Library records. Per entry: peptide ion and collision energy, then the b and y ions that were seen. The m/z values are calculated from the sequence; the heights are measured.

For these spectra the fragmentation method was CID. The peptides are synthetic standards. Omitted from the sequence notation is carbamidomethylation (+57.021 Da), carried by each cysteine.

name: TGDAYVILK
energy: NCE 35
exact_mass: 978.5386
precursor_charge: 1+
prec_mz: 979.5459
peak_mz;Abundance;annotation
345.140;3.00;b4
373.281;39.99;y3
472.349;25.00;y4
508.204;18.01;b5
607.272;74.02;b6
635.413;11.00;y5
706.450;100.00;y6
720.356;89.99;b7
821.477;9.00;y7
833.440;50.00;b8
878.498;3.00;y8
END

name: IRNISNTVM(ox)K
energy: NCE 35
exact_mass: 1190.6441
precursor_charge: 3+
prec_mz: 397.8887
peak_mz;Abundance;annotation
147.113;6.85;y1
197.112;2.74;y3++
247.636;4.11;y4++
249.163;13.70;b4++
270.192;10.96;b2
292.679;100.00;b5++
294.148;6.85;y2
304.657;8.22;y5++
348.173;8.22;y6++
349.701;10.96;b6++
384.235;10.96;b3
393.217;20.54;y3
449.759;2.74;b8++
461.737;1.37;y8++
494.264;20.54;y4
497.319;34.25;b4
523.277;8.22;b9++
539.787;4.11;y9++
584.352;12.33;b5
608.307;38.35;y5
695.339;9.59;y6
698.394;4.11;b6
END

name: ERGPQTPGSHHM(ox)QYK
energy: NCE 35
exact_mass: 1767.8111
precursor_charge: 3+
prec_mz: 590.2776
peak_mz;Abundance;annotation
286.151;5.26;b2
310.176;15.78;y2
361.668;10.53;y5++
430.198;21.06;y6++
438.235;10.53;y3
473.714;10.53;y7++
502.224;10.53;y8++
524.252;31.57;b10++
550.751;100.00;y9++
568.284;42.11;b5
585.270;15.78;y4
601.275;10.53;y10++
666.299;10.53;b12++
669.331;52.64;b6
713.830;10.53;y12++
722.329;52.64;y5
730.328;31.57;b13++
742.341;26.32;y13++
766.384;5.26;b7
811.860;47.36;b14++
823.406;10.53;b8
859.388;10.53;y6
910.438;15.78;b9
1047.497;15.78;b10
1100.494;15.78;y9
END